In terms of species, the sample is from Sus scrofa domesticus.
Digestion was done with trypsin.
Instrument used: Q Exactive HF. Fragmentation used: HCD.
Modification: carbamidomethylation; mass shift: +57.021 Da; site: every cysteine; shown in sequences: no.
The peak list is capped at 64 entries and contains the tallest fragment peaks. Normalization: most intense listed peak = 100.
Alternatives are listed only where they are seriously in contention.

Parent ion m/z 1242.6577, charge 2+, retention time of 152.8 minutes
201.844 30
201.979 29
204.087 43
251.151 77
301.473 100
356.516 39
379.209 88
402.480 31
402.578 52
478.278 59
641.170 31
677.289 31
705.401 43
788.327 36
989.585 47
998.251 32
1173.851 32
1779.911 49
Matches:
  IHQVLNPSCLDAFPLLSAYVAR, toss-up
Peak assignments:
379.209	b3
251.151	b2
478.278	b4
1779.911	y16
989.585	y9
705.401	b6